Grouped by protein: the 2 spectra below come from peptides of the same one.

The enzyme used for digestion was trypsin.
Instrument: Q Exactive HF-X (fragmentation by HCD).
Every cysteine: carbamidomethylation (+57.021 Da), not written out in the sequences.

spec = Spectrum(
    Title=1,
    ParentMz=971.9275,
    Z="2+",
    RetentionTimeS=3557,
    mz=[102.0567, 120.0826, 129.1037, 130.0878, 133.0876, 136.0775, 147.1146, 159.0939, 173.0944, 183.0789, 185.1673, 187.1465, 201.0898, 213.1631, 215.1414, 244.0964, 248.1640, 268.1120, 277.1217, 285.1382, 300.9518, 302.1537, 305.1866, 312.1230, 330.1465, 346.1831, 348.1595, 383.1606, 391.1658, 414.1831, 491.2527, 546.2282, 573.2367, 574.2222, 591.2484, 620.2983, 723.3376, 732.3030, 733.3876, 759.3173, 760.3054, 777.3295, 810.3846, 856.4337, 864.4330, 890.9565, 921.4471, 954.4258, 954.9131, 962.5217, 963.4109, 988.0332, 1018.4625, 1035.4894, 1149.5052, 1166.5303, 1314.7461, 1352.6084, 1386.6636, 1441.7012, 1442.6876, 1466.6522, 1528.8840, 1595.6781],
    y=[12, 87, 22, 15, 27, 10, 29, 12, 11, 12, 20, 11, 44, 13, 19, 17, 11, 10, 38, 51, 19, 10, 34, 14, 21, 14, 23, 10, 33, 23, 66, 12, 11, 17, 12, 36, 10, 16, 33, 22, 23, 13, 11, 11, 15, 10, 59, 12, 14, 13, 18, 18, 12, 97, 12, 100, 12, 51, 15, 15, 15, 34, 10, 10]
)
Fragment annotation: {"y1 +K": 147.11, "y2 +T": 248.16, "y3 +G": 305.19, "y5 +GE": 491.25, "y6 +E": 620.30, "y7 +L": 733.39, "y8 +M": 864.43, "y9 +G": 921.45, "y10 +N": 1035.49, "y11 +M": 1166.53, "y12 +W": 1352.61, "y13 +N": 1466.65, "b2 +EA": 201.09, "b3 +F": 348.16, "b5 +EN": 591.25, "b6 +W": 777.33, "y1-H2O": 129.10, "y1-NH3": 130.09, "y10-NH3": 1018.46, "y11-NH3": 1149.51, "b2-H2O": 183.08, "b3-H2O": 330.15, "b5-H2O": 573.24, "b5-NH3": 574.22, "b6-H2O": 759.32, "b6-NH3": 760.31, "a1": 102.06, "a2": 173.09, "prec-NH3^2": 963.41, "internal EN": 244.10, "internal FE": 277.12, "internal FEN": 391.17, "immonium F": 120.08, "immonium W": 159.09}
Candidates:
1. EAFENWMNGMLEGEGTK [probable, 90%]

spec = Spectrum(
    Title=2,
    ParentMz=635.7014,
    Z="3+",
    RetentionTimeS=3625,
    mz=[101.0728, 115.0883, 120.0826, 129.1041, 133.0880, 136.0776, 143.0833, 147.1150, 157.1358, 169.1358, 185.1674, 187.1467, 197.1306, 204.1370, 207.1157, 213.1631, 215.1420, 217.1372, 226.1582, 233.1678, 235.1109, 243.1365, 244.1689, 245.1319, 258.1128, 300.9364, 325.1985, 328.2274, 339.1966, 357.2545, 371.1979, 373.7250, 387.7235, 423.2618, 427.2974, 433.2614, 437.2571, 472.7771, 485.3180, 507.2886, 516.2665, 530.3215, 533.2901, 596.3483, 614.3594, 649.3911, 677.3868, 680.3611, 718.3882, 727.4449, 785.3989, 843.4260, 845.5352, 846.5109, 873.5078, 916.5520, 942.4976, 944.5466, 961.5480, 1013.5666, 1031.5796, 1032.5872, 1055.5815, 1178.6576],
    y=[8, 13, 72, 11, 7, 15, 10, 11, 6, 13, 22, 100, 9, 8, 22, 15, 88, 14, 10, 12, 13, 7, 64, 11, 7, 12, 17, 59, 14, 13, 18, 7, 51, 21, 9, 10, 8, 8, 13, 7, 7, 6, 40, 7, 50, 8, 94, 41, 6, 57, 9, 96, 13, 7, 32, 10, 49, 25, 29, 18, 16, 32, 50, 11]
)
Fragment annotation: {"y1 +K": 147.12, "y2 +P": 244.17, "y3 +L": 357.25, "y4 +Q": 485.32, "y5 +E": 614.36, "y6 +I": 727.44, "y8 +SF": 961.55, "y9 +A": 1032.59, "b3 +LYR": 433.26, "b3^2": 217.14, "b5 +PF": 677.39, "b5^2": 339.20, "b6^2 +P": 387.72, "b7 +V": 873.51, "b7^2": 437.26, "b8 +A": 944.55, "b8^2": 472.78, "b9 +S": 1031.58, "b10 +F": 1178.66, "y1-H2O": 129.10, "y2-H2O": 226.16, "y5-H2O": 596.35, "b9-H2O": 1013.57, "b9-H2O^2": 507.29, "a5": 649.39, "a8": 916.55, "internal PV-CO": 169.14, "internal PV": 197.13, "internal SF-CO": 207.12, "internal IE-CO": 215.14, "internal SF": 235.11, "internal IE": 243.14, "internal PF": 245.13, "internal EQ": 258.11, "internal IEQ": 371.20, "immonium Q": 101.07, "immonium F": 120.08, "immonium Y": 136.08}
Candidates:
1. LYRPFPVASFIEQLPK [secure, 99%]

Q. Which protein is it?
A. Pyruvate:ferredoxin (Flavodoxin) oxidoreductase (nifJ, A0AAW8R9F2, Carnobacterium divergens).

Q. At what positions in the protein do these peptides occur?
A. LYRPFPVASFIEQLPK (303-318), EAFENWMNGMLEGEGTK (911-927).

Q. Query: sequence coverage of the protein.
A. 33 of its 1186 residues (3%).